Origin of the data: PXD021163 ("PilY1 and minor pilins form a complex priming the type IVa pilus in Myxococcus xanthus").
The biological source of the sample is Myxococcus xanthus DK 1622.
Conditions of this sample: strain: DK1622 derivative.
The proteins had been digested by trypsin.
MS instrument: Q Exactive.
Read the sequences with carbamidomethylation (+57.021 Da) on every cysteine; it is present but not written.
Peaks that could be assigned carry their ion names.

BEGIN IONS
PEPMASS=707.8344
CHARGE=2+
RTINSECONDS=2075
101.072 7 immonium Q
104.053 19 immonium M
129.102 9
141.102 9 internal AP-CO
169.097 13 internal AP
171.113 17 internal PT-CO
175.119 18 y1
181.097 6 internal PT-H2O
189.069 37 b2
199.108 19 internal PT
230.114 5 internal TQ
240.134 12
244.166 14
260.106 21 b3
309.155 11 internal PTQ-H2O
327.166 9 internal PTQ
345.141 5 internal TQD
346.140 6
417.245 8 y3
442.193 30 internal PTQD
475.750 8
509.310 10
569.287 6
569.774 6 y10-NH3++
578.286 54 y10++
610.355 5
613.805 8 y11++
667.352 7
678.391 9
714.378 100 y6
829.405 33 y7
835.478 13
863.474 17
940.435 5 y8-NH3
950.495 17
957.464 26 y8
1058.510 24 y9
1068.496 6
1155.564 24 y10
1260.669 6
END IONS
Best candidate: MGAPTQDPAELER (prob. 0.99)
Elemental formula: C58H95N17O22S | Monoisotopic mass: 1413.6558 Da | Precursor error: -1.1 ppm | Intensity explained: 78% | Bond coverage: 8 of 12 | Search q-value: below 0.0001 | Protein: Uncharacterized protein (MXAN_5484, Q1D146) | Location: 127-139 | Neutral mass: 1413.654 Da | Stretches of unproven order: M1-G2, P8-E10, L11-E12
Probable co-eluting peptide: ASRPAPSPVPAAAPQDTPPAPK, charge 3, m/z 708.38; its peaks: y2 (244.166), y5 (509.310), y6 (610.355), b7 (667.352), b9 (863.474), y9 (950.495)